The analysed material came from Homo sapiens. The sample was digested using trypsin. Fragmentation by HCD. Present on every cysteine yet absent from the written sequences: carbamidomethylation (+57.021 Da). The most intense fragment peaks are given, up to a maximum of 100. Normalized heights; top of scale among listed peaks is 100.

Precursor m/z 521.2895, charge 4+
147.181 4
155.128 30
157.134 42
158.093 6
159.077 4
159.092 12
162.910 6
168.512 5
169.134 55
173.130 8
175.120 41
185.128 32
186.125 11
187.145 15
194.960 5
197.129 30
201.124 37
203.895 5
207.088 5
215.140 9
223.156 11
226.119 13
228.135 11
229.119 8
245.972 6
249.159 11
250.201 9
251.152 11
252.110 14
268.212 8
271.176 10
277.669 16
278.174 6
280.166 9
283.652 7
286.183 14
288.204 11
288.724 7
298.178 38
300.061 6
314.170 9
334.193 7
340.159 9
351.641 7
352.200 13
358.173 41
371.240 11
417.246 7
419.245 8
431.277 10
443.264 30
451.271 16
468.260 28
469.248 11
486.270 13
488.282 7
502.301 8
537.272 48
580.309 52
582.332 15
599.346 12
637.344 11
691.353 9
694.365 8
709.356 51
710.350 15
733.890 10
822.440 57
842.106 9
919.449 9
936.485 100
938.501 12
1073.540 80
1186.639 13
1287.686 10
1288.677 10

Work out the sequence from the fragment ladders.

The precursor ion at m/z 521.2895 carries charge 4+, so its neutral mass is 2081.129 Da.

y ladder, read from the C-terminal end, beginning with water plus a proton (19.018):
y1 175.120: +156.102 = R
y2 288.204: +113.084 = L/I
y3 451.271: +163.067 = Y
y4 580.309: +129.038 = E
y5 709.356: +129.047 = E
y6 822.440: +113.084 = L/I
y7 936.485: +114.045 = N
y8 1073.540: +137.055 = H
y9 1186.639: +113.099 = L/I
y10 1287.686: +101.047 = T
How far from the last y ion to MH+? 794.45 = a gap that this step does not resolve

b series, reading in from the N-terminus, initial value a proton (1.007):
b2 186.125: +185.118 = maybe G + K; order not shown
b4 371.240: +185.115 = maybe G + K; order not shown
b5 486.270: +115.030 = D
b6 599.346: +113.076 = L/I

Between the cleavages of b 599.346 and y 1287.686, by the precursor mass: 196.11 = maybe P + V; order not shown

Sequence with mass gaps: [gap 185.118][gap 185.115]DL[gap 196.11]TLHNLEEYLR. I and L are not distinguished.

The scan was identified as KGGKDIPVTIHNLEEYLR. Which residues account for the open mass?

185.118 = KG (calculated 185.116)
185.115 = GK (calculated 185.116)
196.11 = PV (calculated 196.121)
Peptide mass: 2081.127 Da (calculated).

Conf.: 0.99
What each peak is:
- 936.485: y7
- 1073.540: y8
- 822.440: y6
- 169.134: int PV-CO
- 580.309: y4
- 709.356: y5
- 537.272: y8(2+)
- 175.120: y1
- 358.173: int GGKD
- 298.178: int PVT
- 201.124: int VT
- 197.129: int PV
- 468.260: b5-H2O
- 451.271: y3
- 582.332: b6-NH3
- 187.145: int TI-CO
- 252.110: int HN
- 486.270: b5
- 226.119: b3-NH3
- 352.200: int TIH
- 1186.639: y9
- 599.346: b6
- 251.152: int IH
- 228.135: int NL
- 223.156: int IH-CO
- 186.125: b2
- 469.248: b5-NH3
- 371.240: b4
- 288.204: y2
- 733.890: y12-NH3(2+)
- 271.176: y2-NH3
- 1287.686: y10
- 919.449: y7-NH3
- 280.166: int PVT-H2O
- 691.353: y5-H2O
- 215.140: int TI
- 173.130: int VT-CO
- 229.119: int DI
- 158.093: y1-NH3